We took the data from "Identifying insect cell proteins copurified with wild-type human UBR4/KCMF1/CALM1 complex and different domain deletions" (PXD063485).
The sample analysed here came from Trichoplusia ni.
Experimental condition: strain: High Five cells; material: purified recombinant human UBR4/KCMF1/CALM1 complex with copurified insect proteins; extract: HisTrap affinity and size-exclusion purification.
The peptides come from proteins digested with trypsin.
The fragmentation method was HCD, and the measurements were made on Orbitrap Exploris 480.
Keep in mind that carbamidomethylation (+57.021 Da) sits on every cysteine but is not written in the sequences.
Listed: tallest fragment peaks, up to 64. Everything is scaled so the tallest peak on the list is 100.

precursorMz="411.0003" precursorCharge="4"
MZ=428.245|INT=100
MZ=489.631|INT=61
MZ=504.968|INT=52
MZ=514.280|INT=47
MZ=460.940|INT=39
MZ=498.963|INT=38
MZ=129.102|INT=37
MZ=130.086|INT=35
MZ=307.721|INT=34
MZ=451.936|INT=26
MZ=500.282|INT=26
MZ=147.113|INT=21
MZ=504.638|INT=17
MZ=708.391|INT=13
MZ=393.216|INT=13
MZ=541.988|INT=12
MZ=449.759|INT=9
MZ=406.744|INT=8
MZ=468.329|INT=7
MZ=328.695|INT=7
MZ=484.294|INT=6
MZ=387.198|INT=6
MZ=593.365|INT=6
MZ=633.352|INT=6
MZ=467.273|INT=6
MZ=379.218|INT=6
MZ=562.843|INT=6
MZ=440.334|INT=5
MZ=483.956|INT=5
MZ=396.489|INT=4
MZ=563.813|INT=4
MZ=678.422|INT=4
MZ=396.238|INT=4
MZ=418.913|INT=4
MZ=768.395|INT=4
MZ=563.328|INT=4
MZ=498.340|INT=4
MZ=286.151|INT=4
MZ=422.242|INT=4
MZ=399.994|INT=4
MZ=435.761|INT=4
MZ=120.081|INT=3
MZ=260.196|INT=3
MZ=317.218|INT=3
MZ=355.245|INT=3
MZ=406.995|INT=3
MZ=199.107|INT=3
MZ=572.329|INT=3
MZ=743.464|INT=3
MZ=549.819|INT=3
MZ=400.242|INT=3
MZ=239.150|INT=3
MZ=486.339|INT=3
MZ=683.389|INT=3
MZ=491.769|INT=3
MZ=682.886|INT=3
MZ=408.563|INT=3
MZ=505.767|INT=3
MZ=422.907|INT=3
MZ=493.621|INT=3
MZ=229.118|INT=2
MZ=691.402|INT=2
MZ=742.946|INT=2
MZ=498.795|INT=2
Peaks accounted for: 147.113 is y1+ +K, 260.196 is y2+ +L, 307.721 is y5++ +VRV, 678.422 is y11++, 742.946 is y12++ +E, 286.151 is b2+ +RE, 387.198 is b3+ +T, 500.282 is b4+ +L, 328.695 is b5++ +R, 393.216 is b6++ +E, 449.759 is b7++ +I, 514.280 is b8++ +E, 563.813 is b9++ +V, 428.245 is b10+++ +R, 691.402 is b11++ +V, 498.963 is b12+++ +L, 129.102 is y1-H2O+, 130.086 is y1-NH3+, 498.340 is y4-NH3+, 562.843 is y9-NH3++, 768.395 is b6-NH3+, 505.767 is b8-NH3++, 633.352 is b10-NH3++, 682.886 is b11-NH3++, 406.744 is parent-NH3++++, 229.118 is EV internal, 355.245 is VRV internal, 468.329 is VRVL internal, 406.995 is parent-NH3++++ 13C, 683.389 is b11-NH3++ 13C
ID: RETLREIEVRVLK 99%
PTMs: none; Chemical formula: C71H129N23O21; Calculated mass: 1639.9733 Da; Bond coverage: 12 of 12; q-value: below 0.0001; Protein match: U2 snRNP-associated SURP motif-containing protein isoform X1 (LOC113501834, A0A7E5WES7); Location: 737-749; Organism: Trichoplusia ni; Stretches of unproven order: none